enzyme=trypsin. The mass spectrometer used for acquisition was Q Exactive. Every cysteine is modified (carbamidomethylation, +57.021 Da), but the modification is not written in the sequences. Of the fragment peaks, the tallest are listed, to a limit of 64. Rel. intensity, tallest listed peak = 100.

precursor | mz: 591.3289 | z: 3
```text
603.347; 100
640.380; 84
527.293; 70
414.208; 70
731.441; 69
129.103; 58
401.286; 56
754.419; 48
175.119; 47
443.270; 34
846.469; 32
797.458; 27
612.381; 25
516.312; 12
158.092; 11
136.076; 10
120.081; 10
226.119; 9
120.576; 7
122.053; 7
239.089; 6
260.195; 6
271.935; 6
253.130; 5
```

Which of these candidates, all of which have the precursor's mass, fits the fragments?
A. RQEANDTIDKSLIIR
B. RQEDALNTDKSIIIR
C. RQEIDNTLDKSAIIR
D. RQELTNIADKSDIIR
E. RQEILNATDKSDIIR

E fits best.

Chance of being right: 99%
Interpreted peaks: 158.092 (y1-NH3); 175.119 (y1); 401.286 (y3); 414.208 (b3); 516.312 (y4); 527.293 (b4); 603.347 (y5); 612.381 (a5); 640.380 (b5); 731.441 (y6); 754.419 (b6); 846.469 (y7)